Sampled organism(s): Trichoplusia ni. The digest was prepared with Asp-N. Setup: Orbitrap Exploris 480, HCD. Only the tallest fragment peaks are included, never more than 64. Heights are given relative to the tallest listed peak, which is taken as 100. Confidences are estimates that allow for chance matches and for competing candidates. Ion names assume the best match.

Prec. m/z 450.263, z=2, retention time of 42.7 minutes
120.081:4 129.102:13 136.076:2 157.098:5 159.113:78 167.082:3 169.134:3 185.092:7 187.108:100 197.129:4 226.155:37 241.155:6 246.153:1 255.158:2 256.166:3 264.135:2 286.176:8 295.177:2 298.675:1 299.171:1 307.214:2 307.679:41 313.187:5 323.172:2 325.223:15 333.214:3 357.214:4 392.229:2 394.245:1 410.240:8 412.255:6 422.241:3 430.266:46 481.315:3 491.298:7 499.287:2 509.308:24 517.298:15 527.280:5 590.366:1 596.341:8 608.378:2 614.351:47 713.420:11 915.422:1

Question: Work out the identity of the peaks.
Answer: 333.214 y3 +KVS, 430.266 y4 +P, 517.298 y5 +S, 614.351 y6 +P, 307.679 y6^2, 713.420 y7 +V, 357.214 y7^2, 187.108 b2 +SV, 286.176 b3 +V, 412.255 y4-18, 499.287 y5-18, 596.341 y6-18, 298.675 y6-18^2, 159.113 a2, 157.098 internal PS-28, 167.082 internal PS-18, 169.134 internal VP-28, 185.092 internal PS, 197.129 internal VP, 226.155 internal PK, 295.177 internal SPK-18, 313.187 internal SPK, 325.223 internal PKV, 410.240 internal PSPK, 509.308 internal PSPKV

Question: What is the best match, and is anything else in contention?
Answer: SVVPSPKVS
Conf.: 99%

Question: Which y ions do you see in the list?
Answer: y3, y4, y5, y6 and y7.

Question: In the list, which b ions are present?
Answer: b2 and b3.

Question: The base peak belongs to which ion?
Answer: What appears at m/z 187.108 is b2, namely the first 2 residues (SV), charge 1+.